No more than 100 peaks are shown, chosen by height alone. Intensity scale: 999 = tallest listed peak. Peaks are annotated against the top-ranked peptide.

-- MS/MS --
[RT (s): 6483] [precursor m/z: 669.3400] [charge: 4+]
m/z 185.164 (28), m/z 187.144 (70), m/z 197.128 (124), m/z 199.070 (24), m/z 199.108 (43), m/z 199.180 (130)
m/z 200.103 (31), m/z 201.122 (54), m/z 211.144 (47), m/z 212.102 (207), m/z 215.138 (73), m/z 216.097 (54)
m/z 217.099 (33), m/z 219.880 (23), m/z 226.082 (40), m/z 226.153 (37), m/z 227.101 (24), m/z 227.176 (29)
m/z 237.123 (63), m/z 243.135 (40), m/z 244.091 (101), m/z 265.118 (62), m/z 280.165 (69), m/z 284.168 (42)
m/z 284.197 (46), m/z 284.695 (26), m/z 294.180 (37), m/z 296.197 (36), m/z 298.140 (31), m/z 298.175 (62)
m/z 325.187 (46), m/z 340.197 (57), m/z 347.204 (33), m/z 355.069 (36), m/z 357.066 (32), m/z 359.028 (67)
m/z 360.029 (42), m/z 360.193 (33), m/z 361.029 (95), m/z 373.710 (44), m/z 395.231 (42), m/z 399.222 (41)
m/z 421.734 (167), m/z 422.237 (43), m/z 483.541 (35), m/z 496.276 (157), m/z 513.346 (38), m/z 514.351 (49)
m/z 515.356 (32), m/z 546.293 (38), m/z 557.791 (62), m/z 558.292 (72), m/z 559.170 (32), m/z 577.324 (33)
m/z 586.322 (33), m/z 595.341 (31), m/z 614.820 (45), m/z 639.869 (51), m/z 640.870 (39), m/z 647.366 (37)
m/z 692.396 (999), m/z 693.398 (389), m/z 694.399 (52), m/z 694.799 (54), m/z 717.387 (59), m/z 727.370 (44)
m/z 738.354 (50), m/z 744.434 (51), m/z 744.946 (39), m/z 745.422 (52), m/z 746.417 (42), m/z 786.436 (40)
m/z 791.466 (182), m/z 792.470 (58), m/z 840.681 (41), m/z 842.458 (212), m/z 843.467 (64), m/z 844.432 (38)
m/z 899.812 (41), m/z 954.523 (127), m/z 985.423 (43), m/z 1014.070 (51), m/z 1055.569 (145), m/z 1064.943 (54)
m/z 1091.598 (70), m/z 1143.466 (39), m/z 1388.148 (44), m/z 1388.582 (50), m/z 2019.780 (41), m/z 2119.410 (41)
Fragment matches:
ion	m/z
a(2)	216.097
b(2)-H2O	226.082
b(2)	244.091
y(2)	294.180
internal VPV	296.197
y(5)(2+)	298.175
internal PNK	340.197
internal YVP	360.193
y(3)	395.231
internal PVTT	399.222
y(4)	496.276
internal PVTTF	546.293
y(5)-H2O	577.324
y(5)	595.341
y(6)	692.396
y(6)+i	693.398
y(6)+2i	694.399
b(12)-H2O(2+)	694.799
internal PNKLYT	717.387
y(7)	791.466
y(7)+i	792.470
y(8)	954.523
y(9)	1055.569
b(12)-H2O	1388.582
Peptide candidates:
1. NEDEDSPNKLYTLVTYVPVTTFK at M+1 (confidence 90%)
PTMs: none; Elemental formula: C121H185N27O41; Theoretical neutral mass: 2672.3221 Da; Source protein: Large ribosomal subunit protein eL31 (RPL31, P62899); Position in protein: 93-115; Species: Homo sapiens; Observed mass: 2673.331 Da (M+1 peak); Order not shown by the fragments: N1-E2, D3-V14, F22-K23

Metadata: Origin (species): Homo sapiens. Experimental condition: material: cultured cells; fraction: HILIC fraction 14. Proteolytic enzyme: trypsin. Fragmentation by HCD.